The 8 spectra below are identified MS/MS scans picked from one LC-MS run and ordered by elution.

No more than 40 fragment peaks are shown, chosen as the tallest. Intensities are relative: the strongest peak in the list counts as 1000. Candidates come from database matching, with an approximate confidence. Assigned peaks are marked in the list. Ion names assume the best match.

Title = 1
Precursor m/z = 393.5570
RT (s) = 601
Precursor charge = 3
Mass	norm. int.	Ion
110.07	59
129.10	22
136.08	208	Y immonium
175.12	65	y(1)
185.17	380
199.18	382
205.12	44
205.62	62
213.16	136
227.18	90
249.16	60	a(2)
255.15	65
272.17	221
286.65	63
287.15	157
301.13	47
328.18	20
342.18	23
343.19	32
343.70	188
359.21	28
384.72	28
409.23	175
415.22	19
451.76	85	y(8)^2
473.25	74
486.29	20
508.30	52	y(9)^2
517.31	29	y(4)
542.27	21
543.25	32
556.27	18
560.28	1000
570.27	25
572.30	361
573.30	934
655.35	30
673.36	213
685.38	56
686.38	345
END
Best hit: YLDAAKKVDR
Probability: 0.90
Molecular formula: C52H87N15O16
Error: +3.1 ppm
Measured neutral mass: 1177.649 Da

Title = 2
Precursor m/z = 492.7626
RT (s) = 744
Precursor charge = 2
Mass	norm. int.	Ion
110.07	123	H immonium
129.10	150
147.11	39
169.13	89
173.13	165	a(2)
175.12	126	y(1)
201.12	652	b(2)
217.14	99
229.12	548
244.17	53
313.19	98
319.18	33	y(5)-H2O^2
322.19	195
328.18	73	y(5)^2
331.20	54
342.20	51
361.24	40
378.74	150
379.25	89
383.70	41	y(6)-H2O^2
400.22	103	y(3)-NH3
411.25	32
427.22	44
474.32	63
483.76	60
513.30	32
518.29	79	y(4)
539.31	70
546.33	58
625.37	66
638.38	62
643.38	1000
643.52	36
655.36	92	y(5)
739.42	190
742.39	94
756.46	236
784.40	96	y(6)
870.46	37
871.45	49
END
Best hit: SLEHTLER
Probability: 0.95
Molecular formula: C41H69N13O15
Error: +7.1 ppm
Measured neutral mass: 983.511 Da

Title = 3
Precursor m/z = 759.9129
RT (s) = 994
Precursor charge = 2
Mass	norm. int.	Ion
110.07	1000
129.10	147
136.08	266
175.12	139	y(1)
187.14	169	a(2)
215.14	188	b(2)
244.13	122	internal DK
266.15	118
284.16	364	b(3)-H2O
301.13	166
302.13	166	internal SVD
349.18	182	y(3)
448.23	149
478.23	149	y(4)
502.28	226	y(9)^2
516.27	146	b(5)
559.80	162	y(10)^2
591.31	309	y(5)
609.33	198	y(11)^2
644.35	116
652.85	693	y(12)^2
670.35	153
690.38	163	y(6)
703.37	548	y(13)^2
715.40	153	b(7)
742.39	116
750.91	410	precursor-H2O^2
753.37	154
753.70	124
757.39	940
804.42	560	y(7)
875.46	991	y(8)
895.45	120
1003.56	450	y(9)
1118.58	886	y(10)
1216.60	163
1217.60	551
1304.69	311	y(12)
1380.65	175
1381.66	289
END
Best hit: LTSVDKANVLESSR
Probability: 0.99
Molecular formula: C63H111N19O24
Error: +4.2 ppm
Measured neutral mass: 1517.811 Da

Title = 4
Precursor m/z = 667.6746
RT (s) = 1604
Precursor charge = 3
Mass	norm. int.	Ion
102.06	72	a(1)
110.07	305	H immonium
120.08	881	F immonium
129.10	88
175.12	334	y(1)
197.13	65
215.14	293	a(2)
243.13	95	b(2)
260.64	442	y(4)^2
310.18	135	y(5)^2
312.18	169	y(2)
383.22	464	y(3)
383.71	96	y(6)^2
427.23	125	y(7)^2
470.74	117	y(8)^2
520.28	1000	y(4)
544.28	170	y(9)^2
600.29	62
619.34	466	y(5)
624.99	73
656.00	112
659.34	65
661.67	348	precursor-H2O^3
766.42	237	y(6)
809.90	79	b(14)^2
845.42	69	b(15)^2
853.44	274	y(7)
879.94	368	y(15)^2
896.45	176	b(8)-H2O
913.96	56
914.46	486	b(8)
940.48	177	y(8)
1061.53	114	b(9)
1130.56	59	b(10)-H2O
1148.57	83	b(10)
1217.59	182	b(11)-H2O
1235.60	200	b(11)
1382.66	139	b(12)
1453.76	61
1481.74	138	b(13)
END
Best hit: ELAERVTDFSSFVHAHR
Probability: 0.99
Molecular formula: C88H133N27O27
Error: +7.8 ppm
Measured neutral mass: 2000.002 Da

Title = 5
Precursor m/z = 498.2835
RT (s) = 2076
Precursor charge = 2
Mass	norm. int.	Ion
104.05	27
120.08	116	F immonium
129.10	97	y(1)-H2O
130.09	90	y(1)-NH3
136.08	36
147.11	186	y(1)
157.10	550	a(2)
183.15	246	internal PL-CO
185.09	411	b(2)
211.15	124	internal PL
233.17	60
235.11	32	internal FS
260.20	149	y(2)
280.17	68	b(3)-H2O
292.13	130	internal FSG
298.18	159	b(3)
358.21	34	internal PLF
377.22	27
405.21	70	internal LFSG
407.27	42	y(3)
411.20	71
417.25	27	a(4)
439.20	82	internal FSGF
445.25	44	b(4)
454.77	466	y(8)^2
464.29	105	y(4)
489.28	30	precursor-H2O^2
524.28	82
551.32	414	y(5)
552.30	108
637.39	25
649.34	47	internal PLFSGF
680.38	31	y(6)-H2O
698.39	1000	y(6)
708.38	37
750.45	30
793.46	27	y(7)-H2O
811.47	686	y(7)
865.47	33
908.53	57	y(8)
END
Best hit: SPLFSGFIK
Probability: 0.99
Molecular formula: C49H74N10O12
Error: +3.7 ppm
Measured neutral mass: 994.552 Da

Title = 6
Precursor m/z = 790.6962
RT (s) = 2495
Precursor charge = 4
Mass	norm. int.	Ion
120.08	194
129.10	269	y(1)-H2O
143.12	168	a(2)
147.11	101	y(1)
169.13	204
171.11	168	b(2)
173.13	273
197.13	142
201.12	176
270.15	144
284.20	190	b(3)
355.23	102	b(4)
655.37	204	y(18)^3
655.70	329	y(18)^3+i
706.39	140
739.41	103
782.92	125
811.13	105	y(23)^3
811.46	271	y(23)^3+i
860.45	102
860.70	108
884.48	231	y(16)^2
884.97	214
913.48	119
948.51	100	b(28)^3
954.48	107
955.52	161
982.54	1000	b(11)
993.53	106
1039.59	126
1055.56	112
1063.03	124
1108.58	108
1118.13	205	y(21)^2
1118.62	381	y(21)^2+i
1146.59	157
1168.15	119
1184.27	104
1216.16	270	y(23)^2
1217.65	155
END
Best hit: AVLAATTTPVGTLPVYQALAEAREKYGAAVK
Probability: 0.90
Molecular formula: C143H235N37O43
Error: +6.9 ppm
Measured neutral mass: 3158.756 Da

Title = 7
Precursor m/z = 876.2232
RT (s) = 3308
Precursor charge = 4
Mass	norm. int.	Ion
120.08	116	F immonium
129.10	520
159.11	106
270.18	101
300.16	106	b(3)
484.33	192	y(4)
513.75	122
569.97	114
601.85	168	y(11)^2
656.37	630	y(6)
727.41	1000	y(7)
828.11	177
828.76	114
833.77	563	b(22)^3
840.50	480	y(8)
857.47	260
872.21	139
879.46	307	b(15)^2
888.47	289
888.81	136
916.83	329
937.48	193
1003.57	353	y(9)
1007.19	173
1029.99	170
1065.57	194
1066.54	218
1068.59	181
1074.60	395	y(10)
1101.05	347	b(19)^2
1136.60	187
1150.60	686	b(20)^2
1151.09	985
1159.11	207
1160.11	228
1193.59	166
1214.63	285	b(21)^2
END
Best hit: ADIAFIGTWRDEIRIDQEAVKAYIAGDIVPR
Probability: 0.90
Molecular formula: C158H249N43O47
Error: +6.3 ppm
Measured neutral mass: 3500.864 Da

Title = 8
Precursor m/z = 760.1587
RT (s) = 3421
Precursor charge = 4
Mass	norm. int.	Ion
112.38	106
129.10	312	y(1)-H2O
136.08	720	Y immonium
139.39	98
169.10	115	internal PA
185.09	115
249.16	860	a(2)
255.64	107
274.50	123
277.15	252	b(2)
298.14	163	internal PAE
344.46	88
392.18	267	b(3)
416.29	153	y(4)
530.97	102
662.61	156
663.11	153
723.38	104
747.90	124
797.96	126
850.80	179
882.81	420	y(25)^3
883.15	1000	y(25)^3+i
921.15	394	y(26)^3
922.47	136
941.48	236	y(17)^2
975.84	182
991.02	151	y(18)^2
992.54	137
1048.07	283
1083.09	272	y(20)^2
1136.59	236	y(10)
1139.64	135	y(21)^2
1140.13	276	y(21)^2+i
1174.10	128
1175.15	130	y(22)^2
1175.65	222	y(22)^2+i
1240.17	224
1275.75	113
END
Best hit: LYDPAEALALVKEMASAKFDETVEVAVK
Probability: 0.90
Molecular formula: C137H221N31O44S
Error: +10.8 ppm
Measured neutral mass: 3036.606 Da

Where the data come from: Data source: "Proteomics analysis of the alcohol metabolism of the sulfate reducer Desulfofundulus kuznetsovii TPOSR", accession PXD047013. Species sampled: Desulfofundulus sp. TPOSR. Sample details: strain: TPOSR (DSM 110707); genome: GCF_011393055.1; material: cells; treatment: lactate (20 mM) as electron donor; time: mid-exponential phase. Peptides were produced with trypsin as the protease. Instrument: Orbitrap Exploris 480 (fragmentation by HCD).